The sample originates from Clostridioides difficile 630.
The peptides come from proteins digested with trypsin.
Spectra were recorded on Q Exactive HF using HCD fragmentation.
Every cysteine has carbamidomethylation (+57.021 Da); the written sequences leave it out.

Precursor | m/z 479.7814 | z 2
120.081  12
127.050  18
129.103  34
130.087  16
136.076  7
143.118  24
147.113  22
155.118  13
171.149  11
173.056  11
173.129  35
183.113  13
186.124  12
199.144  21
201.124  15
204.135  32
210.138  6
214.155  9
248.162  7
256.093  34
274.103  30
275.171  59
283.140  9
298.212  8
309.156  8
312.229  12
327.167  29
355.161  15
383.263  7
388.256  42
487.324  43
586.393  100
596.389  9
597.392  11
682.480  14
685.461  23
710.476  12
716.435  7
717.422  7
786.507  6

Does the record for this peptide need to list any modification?
No, none to report.

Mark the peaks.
{"586.393": "y6", "275.171": "y3", "487.324": "y5", "388.256": "y4", "173.129": "int. TV-CO", "256.093": "b3-H2O", "129.103": "y1-H2O", "204.135": "y2", "274.103": "b3", "685.461": "y7", "147.113": "y1", "199.144": "int. VV", "130.087": "y1-NH3", "355.161": "b4-H2O", "201.124": "int. TV", "183.113": "int. TV-H2O", "186.124": "y2-H2O", "312.229": "int. VVI", "173.056": "b2", "171.149": "int. VV-CO", "298.212": "int. VVV", "383.263": "int. VVIA", "786.507": "y8"}

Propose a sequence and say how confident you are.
{"GDTVVVIAGK": 0.99}

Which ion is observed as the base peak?
The peak at m/z 586.393 is assigned to y6, which represents the last 6 residues (VVIAGK), charge 1+.

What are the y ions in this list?
y1, y2, y3, y4, y5, y6, y7 and y8.

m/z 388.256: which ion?
The signal at m/z 388.256 corresponds to y4, namely the last 4 residues (IAGK), charge 1+.